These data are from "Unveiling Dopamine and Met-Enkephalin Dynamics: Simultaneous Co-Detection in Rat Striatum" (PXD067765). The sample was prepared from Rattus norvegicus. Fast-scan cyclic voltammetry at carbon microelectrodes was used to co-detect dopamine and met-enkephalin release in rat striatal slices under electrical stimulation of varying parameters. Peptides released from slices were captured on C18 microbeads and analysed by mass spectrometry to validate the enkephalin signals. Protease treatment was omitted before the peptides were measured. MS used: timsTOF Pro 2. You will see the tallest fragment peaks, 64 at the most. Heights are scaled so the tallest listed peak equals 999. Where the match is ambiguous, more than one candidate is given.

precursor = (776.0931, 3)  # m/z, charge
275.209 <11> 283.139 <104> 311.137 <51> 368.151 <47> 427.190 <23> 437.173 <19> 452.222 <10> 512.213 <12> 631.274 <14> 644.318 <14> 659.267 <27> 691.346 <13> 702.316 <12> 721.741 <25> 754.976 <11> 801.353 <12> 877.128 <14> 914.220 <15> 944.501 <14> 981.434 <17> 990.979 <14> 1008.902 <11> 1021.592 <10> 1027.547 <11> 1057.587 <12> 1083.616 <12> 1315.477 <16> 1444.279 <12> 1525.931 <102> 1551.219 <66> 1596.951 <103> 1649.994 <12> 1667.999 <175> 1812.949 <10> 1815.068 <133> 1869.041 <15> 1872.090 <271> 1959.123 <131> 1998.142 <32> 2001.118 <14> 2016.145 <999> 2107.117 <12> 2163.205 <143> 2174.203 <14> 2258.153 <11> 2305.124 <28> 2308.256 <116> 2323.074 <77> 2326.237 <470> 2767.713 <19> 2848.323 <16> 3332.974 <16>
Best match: YFGSGFAAPFFIVRHQLLKK, 0.90
Modified residues: none; Intensity explained: 65%; Bond coverage: 9 of 19; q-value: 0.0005; Neutral mass: 2325.257 Da; Residues the ladder does not order: P9-L18
Peak labels:
275.209 <11> [y2] 283.139 <104> [a2] 311.137 <51> [b2] 368.151 <47> [unknown] 427.190 <23> [unknown] 437.173 <19> [unknown] 452.222 <10> [unknown] 512.213 <12> [b5] 631.274 <14> [unknown] 644.318 <14> [unknown] 659.267 <27> [unknown] 691.346 <13> [unknown] 702.316 <12> [unknown] 721.741 <25> [y19^3] 754.976 <11> [unknown] 801.353 <12> [b8] 877.128 <14> [unknown] 914.220 <15> [unknown] 944.501 <14> [unknown] 981.434 <17> [unknown] 990.979 <14> [unknown] 1008.902 <11> [unknown] 1021.592 <10> [unknown] 1027.547 <11> [unknown] 1057.587 <12> [unknown] 1083.616 <12> [unknown] 1315.477 <16> [unknown] 1444.279 <12> [unknown] 1525.931 <102> [y12] 1551.219 <66> [unknown] 1596.951 <103> [y13] 1649.994 <12> [unknown] 1667.999 <175> [y14] 1812.949 <10> [unknown] 1815.068 <133> [y15] 1869.041 <15> [unknown] 1872.090 <271> [y16] 1959.123 <131> [y17] 1998.142 <32> [y18-H2O] 2001.118 <14> [unknown] 2016.145 <999> [y18] 2107.117 <12> [unknown] 2163.205 <143> [y19] 2174.203 <14> [unknown] 2258.153 <11> [unknown] 2305.124 <28> [unknown] 2308.256 <116> [unknown] 2323.074 <77> [unknown] 2326.237 <470> [unknown] 2767.713 <19> [unknown] 2848.323 <16> [unknown] 3332.974 <16> [unknown]